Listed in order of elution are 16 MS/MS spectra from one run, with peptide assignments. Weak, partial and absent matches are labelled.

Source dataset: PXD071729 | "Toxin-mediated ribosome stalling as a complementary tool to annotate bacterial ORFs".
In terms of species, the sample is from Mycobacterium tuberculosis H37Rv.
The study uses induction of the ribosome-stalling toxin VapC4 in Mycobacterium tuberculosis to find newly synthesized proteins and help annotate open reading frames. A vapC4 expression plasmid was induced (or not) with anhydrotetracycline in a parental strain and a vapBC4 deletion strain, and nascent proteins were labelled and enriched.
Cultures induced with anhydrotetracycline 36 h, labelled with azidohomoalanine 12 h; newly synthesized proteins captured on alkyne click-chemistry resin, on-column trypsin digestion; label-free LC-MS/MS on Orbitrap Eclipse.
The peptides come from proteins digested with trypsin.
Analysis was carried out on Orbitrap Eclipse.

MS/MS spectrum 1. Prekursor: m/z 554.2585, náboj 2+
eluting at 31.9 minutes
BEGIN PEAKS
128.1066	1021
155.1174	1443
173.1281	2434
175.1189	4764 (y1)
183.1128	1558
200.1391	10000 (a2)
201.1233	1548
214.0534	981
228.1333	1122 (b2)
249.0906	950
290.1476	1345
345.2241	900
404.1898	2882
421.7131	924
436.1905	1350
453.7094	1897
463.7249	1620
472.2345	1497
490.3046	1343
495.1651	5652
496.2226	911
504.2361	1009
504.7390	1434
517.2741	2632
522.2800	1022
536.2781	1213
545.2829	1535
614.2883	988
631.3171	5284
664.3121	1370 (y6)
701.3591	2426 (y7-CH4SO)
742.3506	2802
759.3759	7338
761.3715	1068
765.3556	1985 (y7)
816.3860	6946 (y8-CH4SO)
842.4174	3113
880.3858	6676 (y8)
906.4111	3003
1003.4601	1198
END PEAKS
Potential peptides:
* NIDTGM[Oxidation]GVER [90%]
Modifications: oxidation on M6
Molecular formula: C43H74N14O18S
Taxon: Mycobacterium tuberculosis
Observed mass: 1106.502 Da
Likely also present: VTM[Oxidation]QNLNDR, charge 2, m/z 553.77; its peaks: 201.1233: b2, 290.1476: y2, 404.1898: y3, 517.2741: y4, 631.3171: y5, 759.3759: y6, 906.4111: y7

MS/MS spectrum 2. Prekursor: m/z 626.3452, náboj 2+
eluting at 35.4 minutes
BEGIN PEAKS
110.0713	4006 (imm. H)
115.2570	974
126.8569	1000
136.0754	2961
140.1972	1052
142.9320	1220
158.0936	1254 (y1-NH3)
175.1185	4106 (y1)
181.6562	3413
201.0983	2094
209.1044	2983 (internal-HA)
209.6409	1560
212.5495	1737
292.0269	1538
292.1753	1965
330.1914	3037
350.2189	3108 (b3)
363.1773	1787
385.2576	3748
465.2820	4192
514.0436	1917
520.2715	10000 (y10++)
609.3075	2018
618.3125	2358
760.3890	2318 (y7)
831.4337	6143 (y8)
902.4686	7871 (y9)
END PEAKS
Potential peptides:
* VLHAANEGVVSR [90%]
Modifications: none
Molecular formula: C53H90N18O17
Taxon: Mycobacterium tuberculosis
Observed mass: 1250.676 Da

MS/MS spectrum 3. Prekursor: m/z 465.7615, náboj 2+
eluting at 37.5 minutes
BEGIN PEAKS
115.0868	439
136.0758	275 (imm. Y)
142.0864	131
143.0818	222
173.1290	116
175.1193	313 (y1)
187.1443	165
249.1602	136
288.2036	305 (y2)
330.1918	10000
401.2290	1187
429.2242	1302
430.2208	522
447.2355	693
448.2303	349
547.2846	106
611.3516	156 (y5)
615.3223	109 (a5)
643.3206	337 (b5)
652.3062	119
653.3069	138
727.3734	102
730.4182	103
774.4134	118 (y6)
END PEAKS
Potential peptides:
* RYPPELR [90%]
Modifications: none
Molecular formula: C42H67N13O11
Taxon: Mycobacterium tuberculosis
Observed mass: 929.508 Da

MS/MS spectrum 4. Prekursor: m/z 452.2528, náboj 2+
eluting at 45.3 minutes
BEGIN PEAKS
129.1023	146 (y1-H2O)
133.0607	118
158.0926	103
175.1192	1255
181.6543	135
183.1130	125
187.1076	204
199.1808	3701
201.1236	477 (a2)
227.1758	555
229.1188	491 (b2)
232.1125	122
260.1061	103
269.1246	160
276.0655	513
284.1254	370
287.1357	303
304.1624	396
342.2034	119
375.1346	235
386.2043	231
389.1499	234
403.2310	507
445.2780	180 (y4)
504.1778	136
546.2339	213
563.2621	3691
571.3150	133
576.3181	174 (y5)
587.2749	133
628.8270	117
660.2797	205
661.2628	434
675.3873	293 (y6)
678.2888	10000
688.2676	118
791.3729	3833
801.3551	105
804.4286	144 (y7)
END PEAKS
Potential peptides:
* VEVMAQVK [90%]
Modifications: none
Molecular formula: C39H70N10O12S
Taxon: Mycobacterium tuberculosis
Observed mass: 902.491 Da
Likely also present: LLDC[Carbamidomethyl]VER, charge 2, m/z 452.73; its peaks: 175.1192: y1, 227.1758: b2, 304.1624: y2, 342.2034: b3, 403.2310: y3, 563.2621: y4, 678.2888: y5, 791.3729: y6

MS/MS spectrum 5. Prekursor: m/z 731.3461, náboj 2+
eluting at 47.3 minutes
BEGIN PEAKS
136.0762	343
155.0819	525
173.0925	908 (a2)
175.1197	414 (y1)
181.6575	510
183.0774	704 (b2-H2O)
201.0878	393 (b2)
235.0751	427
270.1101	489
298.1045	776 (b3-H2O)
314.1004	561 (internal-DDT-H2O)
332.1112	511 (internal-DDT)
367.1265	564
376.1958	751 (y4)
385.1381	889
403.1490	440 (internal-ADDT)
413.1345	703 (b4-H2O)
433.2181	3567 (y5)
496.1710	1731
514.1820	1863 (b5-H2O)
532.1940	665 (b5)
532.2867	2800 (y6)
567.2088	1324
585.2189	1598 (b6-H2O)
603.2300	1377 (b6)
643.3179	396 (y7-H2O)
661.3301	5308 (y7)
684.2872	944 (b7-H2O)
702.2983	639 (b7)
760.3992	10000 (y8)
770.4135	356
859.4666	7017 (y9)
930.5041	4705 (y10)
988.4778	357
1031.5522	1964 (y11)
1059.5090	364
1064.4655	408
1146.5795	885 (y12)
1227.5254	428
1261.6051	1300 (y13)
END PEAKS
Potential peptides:
* EADDTAVVEVGGSGR [99%]
Modifications: none
Molecular formula: C58H96N18O26
Taxon: Mycobacterium tuberculosis
Observed mass: 1460.678 Da

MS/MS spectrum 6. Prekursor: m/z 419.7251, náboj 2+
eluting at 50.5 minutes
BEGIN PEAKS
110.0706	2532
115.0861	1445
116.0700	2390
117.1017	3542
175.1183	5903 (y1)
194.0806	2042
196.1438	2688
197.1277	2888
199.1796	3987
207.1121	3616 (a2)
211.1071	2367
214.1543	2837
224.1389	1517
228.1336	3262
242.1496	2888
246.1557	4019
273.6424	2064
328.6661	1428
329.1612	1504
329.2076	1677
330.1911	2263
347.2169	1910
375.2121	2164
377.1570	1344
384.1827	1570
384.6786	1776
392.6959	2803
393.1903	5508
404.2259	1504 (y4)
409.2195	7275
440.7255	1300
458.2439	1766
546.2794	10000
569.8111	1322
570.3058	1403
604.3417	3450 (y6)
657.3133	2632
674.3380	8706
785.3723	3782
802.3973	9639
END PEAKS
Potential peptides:
* SFSIAGTR [90%]
Modifications: none
Molecular formula: C36H59N11O12
Taxon: Mycobacterium tuberculosis
Observed mass: 837.436 Da

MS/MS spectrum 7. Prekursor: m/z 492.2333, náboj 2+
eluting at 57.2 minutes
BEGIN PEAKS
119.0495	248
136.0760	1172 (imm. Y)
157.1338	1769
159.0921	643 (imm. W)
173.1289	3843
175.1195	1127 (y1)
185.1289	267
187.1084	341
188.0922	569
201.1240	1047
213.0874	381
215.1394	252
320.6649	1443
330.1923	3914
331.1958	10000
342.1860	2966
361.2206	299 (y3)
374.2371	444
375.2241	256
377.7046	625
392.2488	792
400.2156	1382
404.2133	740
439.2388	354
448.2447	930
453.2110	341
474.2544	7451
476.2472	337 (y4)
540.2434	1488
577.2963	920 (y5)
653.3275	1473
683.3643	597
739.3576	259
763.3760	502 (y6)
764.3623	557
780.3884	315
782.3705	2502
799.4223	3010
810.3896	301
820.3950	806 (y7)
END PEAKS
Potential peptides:
* YGWTDVSR [90%]
Modifications: none
Molecular formula: C44H62N12O14
Taxon: Mycobacterium tuberculosis
Observed mass: 982.452 Da
Likely also present: SLELSYDR, charge 2, m/z 491.75; its peaks: 201.1240: b2, 453.2110: y3, 540.2434: y4, 653.3275: y5, 782.3705: y6

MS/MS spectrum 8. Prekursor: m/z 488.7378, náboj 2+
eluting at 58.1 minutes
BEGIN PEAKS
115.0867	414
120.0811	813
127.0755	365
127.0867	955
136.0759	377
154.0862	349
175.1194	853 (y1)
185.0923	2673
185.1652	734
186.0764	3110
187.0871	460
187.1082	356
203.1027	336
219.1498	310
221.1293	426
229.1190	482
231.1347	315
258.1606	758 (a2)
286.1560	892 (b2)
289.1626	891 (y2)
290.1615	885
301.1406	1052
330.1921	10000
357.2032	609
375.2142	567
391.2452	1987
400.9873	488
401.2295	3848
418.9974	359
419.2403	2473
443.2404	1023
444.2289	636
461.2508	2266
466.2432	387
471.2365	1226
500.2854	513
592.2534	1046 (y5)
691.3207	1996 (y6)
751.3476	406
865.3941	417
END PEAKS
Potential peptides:
* VWVMGDNR [90%]
Modifications: none
Molecular formula: C42H65N13O12S
Taxon: Mycobacterium tuberculosis
Observed mass: 975.461 Da

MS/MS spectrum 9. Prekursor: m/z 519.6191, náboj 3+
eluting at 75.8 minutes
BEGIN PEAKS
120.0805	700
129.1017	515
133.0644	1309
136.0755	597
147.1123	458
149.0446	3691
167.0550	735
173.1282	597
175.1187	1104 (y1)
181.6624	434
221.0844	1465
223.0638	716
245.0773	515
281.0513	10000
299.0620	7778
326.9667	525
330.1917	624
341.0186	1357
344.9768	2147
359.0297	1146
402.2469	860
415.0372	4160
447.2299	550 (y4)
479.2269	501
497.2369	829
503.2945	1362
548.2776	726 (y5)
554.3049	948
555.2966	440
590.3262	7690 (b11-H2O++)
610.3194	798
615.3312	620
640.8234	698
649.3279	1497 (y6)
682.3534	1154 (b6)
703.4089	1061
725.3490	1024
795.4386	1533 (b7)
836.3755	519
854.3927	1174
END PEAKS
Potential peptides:
* RPEEVALITTSNAR [90%]
Modifications: none
Molecular formula: C65H113N21O23
Taxon: Mycobacterium tuberculosis
Observed mass: 1555.835 Da

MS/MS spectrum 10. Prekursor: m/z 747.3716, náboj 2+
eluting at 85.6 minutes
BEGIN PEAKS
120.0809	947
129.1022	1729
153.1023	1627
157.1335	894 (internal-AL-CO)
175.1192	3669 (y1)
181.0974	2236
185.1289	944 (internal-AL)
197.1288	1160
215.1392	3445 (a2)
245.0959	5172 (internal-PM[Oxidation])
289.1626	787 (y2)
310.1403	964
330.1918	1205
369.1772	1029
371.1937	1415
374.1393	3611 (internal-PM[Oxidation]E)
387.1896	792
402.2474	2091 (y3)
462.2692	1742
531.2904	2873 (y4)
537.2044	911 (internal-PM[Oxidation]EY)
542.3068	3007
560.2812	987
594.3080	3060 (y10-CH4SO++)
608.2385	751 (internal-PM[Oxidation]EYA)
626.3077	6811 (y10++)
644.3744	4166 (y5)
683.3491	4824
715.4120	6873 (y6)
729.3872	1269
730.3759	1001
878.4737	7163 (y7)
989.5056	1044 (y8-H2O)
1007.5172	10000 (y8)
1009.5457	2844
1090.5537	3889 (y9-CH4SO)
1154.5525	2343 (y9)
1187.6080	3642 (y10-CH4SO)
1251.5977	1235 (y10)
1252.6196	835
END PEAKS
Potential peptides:
* ELPM[Oxidation]EYALELNR [99%]
Modifications: oxidation on M4
Molecular formula: C65H104N16O22S
Taxon: Mycobacterium tuberculosis
Observed mass: 1492.729 Da

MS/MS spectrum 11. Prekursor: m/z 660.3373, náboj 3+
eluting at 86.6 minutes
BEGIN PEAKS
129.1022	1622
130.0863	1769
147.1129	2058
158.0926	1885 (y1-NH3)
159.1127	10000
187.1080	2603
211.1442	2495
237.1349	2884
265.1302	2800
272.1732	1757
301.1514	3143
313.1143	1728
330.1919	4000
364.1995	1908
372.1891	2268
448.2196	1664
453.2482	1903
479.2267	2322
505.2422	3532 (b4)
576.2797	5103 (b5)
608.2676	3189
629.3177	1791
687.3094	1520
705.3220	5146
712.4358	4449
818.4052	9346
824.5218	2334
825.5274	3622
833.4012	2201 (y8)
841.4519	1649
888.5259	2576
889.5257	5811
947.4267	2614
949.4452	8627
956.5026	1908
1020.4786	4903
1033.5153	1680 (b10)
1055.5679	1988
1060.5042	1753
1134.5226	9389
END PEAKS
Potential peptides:
* RYANAIGSAELAESSVQGR [60%]
Observed mass: 1977.990 Da
Likely also present: SVNAMLEAGWDK, charge 2, m/z 660.82; its peaks: 147.1129: y1, 187.1080: b2, 301.1514: b3, 372.1891: b4, 448.2196: y3, 705.3220: y6, 818.4052: y7, 949.4452: y8, 1020.4786: y9, 1134.5226: y10

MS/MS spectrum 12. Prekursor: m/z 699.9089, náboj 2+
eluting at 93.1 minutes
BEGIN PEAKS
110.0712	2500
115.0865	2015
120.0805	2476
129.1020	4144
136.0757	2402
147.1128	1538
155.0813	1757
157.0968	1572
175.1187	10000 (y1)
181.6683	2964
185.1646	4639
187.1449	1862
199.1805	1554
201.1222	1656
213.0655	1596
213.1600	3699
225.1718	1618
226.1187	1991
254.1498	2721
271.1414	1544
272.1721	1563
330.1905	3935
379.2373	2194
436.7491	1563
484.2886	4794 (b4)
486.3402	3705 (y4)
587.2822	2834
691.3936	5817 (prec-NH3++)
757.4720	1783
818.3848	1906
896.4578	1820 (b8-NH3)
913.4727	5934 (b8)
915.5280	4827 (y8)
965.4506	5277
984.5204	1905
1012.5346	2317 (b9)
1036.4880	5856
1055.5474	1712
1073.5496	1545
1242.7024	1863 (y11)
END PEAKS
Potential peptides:
* RLVDVSQDVIVR [90%]
Modifications: none
Molecular formula: C60H107N19O19
Taxon: Mycobacterium tuberculosis
Observed mass: 1397.803 Da

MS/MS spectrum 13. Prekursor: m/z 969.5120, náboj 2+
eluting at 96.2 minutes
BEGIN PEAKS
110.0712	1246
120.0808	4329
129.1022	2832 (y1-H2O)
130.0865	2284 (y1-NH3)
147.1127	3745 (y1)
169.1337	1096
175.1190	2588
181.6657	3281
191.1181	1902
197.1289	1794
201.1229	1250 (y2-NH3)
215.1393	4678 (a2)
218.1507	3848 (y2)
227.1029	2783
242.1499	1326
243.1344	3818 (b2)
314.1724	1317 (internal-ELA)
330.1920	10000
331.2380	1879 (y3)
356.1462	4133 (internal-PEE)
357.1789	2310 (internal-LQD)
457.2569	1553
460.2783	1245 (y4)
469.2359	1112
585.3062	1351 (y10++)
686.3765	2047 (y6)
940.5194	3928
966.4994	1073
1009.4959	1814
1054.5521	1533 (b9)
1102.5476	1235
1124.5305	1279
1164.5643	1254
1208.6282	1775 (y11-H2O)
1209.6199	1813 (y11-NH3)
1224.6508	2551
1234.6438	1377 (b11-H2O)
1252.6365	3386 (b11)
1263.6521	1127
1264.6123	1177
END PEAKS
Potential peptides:
* ELLQDLGREPTPEELAK [99%]
Modifications: none
Molecular formula: C84H140N22O30
Taxon: Mycobacterium tuberculosis
Observed mass: 1937.009 Da

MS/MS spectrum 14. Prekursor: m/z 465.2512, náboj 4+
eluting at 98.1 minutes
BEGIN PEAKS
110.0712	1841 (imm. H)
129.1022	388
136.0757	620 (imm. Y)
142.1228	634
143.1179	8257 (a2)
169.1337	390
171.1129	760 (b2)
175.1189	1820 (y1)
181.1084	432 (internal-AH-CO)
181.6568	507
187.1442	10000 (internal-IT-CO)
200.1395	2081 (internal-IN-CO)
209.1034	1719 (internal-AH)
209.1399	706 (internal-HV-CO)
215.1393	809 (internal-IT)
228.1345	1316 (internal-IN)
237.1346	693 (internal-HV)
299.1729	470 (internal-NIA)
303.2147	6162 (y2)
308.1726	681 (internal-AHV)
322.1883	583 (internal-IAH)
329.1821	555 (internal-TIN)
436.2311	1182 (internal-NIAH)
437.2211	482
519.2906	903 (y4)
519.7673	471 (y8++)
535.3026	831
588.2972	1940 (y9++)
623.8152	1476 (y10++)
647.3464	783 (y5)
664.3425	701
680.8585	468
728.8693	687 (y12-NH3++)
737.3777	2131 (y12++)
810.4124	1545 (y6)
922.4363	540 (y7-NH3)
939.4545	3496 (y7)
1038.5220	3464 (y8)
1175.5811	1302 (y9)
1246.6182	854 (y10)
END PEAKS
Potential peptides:
* GITINIAHVEYQTDKR [99%]
Modifications: none
Molecular formula: C81H132N24O26
Taxon: Mycobacterium tuberculosis
Observed mass: 1856.976 Da

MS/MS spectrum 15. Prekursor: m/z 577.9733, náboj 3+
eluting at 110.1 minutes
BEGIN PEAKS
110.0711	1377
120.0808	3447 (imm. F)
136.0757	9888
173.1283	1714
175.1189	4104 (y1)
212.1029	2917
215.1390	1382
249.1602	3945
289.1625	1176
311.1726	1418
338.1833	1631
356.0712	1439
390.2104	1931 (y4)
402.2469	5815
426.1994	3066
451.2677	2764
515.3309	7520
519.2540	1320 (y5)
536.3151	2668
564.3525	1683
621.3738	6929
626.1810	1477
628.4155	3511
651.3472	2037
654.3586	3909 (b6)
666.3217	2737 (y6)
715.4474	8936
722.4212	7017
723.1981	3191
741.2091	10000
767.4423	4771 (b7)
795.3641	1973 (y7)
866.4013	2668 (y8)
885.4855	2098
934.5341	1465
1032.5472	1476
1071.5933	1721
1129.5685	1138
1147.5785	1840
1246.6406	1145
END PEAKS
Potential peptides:
* ARPISELVAEFESGAR [99%]
Modifications: none
Molecular formula: C75H122N22O25
Taxon: Mycobacterium tuberculosis
Observed mass: 1730.898 Da
Likely also present: LYPNVDFYTGLIYR, charge 3, m/z 578.64; its peaks: 338.1833: y2, 451.2677: y3, 564.3525: y4, 621.3738: y5, 722.4212: y6, 885.4855: y7, 1032.5472: y8, 1147.5785: y9, 1246.6406: y10

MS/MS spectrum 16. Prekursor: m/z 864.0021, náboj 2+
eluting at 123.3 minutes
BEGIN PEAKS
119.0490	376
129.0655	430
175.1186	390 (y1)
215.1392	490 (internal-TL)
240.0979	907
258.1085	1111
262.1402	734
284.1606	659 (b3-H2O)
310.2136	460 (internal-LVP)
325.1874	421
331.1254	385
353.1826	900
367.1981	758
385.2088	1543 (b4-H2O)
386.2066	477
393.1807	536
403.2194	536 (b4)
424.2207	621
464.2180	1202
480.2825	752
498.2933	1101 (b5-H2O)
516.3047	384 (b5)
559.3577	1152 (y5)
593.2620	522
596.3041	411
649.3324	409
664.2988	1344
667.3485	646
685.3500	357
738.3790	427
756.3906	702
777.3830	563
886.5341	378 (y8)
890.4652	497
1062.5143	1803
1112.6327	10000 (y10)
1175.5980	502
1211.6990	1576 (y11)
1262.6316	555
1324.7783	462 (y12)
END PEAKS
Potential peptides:
* STLTLVPEIVDLVTAR [90%]
Modifications: none
Molecular formula: C77H135N19O25
Taxon: Mycobacterium tuberculosis
Observed mass: 1725.990 Da
Likely also present: EQIAATAAISAGDQSIGDLIAEAMDK, charge 3, m/z 863.76; its peaks: 258.1085: b2, 262.1402: y2, 393.1807: y3, 464.2180: y4, 593.2620: y5, 664.2988: y6, 685.3500: b7, 756.3906: b8, 777.3830: y7, 890.4652: y8, 1062.5143: y10, 1175.5980: y11, 1262.6316: y12